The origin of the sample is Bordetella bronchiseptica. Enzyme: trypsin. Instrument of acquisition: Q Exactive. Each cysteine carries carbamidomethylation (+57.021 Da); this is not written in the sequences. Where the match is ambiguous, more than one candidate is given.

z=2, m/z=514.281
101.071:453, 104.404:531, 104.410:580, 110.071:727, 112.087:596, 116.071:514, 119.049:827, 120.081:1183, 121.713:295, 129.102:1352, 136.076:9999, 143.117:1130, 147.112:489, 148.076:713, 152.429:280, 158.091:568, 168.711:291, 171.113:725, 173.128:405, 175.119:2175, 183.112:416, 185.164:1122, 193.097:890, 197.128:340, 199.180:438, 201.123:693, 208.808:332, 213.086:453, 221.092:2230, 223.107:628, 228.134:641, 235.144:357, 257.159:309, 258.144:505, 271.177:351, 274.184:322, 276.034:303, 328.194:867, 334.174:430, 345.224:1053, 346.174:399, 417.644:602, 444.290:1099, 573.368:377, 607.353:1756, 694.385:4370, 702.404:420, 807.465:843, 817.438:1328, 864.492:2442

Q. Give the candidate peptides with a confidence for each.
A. YGLSYVGLR [very strong]

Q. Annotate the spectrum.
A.
immonium R-NH3	112.087
immonium Y	136.076
internal-GL-CO	143.117
y1-NH3	158.091
internal-GL	171.113
internal-LS-CO	173.128
y1	175.119
internal-LS-H2O	183.112
a2	193.097
internal-LS	201.123
b2	221.092
internal-GLS	258.144
y2-NH3	271.177
y3-NH3	328.194
b3	334.174
y3	345.224
y4	444.290
y5	607.353
y6	694.385
y7	807.465
y8	864.492